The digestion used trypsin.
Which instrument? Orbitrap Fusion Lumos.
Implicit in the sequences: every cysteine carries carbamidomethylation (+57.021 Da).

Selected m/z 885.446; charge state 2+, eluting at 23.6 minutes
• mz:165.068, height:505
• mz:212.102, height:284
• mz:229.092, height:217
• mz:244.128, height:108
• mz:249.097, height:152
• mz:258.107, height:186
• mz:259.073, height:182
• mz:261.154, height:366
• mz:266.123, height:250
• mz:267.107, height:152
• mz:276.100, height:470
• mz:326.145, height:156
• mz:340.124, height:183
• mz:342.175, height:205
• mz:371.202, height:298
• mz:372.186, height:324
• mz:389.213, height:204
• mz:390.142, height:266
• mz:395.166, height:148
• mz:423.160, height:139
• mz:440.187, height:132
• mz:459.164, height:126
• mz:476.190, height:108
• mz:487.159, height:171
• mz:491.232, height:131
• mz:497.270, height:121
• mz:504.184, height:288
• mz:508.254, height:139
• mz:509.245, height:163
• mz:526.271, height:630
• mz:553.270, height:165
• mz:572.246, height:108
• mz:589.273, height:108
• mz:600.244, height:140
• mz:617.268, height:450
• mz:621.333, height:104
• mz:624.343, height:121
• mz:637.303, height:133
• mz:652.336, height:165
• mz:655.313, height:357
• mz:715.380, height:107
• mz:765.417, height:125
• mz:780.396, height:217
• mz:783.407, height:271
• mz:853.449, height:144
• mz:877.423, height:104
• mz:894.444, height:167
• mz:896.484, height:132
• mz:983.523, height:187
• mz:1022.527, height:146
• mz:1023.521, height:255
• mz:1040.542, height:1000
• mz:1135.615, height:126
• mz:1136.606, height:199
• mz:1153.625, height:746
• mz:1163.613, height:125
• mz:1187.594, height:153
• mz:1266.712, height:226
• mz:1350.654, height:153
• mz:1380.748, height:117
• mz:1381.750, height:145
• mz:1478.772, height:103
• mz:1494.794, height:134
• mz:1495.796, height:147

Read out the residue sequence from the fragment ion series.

The precursor has m/z 885.446 and charge 2+, which gives a neutral mass of 1768.877 Da.

y ladder, starting at 19.018 for water plus a proton, read from the C-terminus:
y2 261.154: +242.136 = a gap (could be E + L/I, or K + N, in either order)
y3 389.213: +128.059 = Q
y4 526.271: +137.058 = H
y5 655.313: +129.042 = E
y6 783.407: +128.094 = K
y7 896.484: +113.077 = L/I
y8 983.523: +87.039 = S
y9 1040.542: +57.019 = G
y10 1153.625: +113.083 = L/I
y11 1266.712: +113.087 = L/I
y12 1380.748: +114.036 = N
y13 1494.794: +114.046 = N
The gap from the last y ion to the whole peptide (MH+) is 275.09, which corresponds to a gap (could be M(+15.99) + Q, in either order)

In the b series, reading runs from the N-terminus and begins at a proton (1.007):
b2 276.100: +275.093 = a gap (could be M(+15.99) + Q, in either order)
b3 390.142: +114.042 = N
b4 504.184: +114.042 = N
b5 617.268: +113.084 = L/I

Sequence with mass gaps: <gap 275.093>NNLLGSLKEHQ<gap 242.136>. Leu and Ile weigh the same, so both are written L.

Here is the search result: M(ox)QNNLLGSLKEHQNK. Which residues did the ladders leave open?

- M(ox)Q: calculated 275.094, observed 275.093
- NK: calculated 242.138, observed 242.136
Total: 1768.889 Da calculated, 1768.877 Da from the precursor.

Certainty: 99%
Annotation:
261.15 y2
389.21 y3
526.27 y4
655.31 y5
783.41 y6
896.48 y7
983.52 y8
1040.54 y9
1153.63 y10
1266.71 y11
1380.75 y12
1494.79 y13
276.10 b2
390.14 b3
504.18 b4
617.27 b5
244.13 y2-NH3
371.20 y3-H2O
372.19 y3-NH3
509.25 y4-NH3
637.30 y5-H2O
1022.53 y9-H2O
1023.52 y9-NH3
1135.62 y10-H2O
1136.61 y10-NH3
212.10 b2-CH4SO
259.07 b2-NH3
326.15 b3-CH4SO
440.19 b4-CH4SO
487.16 b4-NH3
553.27 b5-CH4SO
600.24 b5-NH3
476.19 a4
589.27 a5
853.45 precursor-CH4SO++
229.09 internal-NN
249.10 internal-EH-H2O
266.12 internal-HQ
267.11 internal-EH
342.18 internal-NNL
395.17 internal-EHQ
1381.75 y12 M+1
1495.80 y13 M+1